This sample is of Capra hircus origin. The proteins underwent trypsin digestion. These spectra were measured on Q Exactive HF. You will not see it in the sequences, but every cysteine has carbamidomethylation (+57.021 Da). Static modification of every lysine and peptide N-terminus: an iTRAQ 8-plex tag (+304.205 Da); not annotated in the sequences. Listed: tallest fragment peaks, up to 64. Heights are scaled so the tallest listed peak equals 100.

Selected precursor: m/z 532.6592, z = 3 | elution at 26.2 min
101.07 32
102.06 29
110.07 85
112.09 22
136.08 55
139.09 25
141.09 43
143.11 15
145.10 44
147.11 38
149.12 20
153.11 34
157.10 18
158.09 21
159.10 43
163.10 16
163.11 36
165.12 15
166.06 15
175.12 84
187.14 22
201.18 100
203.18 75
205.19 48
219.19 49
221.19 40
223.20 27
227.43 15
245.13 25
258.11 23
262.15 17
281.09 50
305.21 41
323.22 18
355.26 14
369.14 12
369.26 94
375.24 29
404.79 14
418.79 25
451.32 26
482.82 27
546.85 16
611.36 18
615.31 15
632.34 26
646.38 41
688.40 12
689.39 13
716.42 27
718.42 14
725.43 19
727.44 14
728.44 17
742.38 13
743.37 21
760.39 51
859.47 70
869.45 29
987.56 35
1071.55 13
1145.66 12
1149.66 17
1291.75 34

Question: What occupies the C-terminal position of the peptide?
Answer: Residue: arginine (R).

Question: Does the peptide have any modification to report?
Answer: None.

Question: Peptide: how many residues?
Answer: It has 8 residues.

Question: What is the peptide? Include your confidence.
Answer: KVQQELSR
Confidence in the match: secure
Not ruled out: nothing close

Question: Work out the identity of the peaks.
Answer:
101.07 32 immonium Q
102.06 29 immonium E
110.07 85 ?
112.09 22 immonium R-17
136.08 55 ?
139.09 25 ?
141.09 43 ?
143.11 15 ?
145.10 44 ?
147.11 38 ?
149.12 20 ?
153.11 34 ?
157.10 18 ?
158.09 21 y1-17
159.10 43 ?
163.10 16 ?
163.11 36 ?
165.12 15 ?
166.06 15 ?
175.12 84 y1
187.14 22 ?
201.18 100 ?
203.18 75 ?
205.19 48 ?
219.19 49 ?
221.19 40 ?
223.20 27 ?
227.43 15 ?
245.13 25 y2-17
258.11 23 ?
262.15 17 y2
281.09 50 ?
305.21 41 whole tag
323.22 18 ?
355.26 14 ?
369.14 12 ?
369.26 94 b1^2
375.24 29 y3
404.79 14 ?
418.79 25 b2^2
451.32 26 ?
482.82 27 b3^2
546.85 16 b4^2
611.36 18 ?
615.31 15 y5-17
632.34 26 y5
646.38 41 ?
688.40 12 ?
689.39 13 ?
716.42 27 ?
718.42 14 ?
725.43 19 ?
727.44 14 ?
728.44 17 ?
742.38 13 y6-18
743.37 21 y6-17
760.39 51 y6
859.47 70 y7
869.45 29 ?
987.56 35 ?
1071.55 13 ?
1145.66 12 ?
1149.66 17 ?
1291.75 34 ?

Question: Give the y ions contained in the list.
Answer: y1, y2, y3, y5, y6 and y7.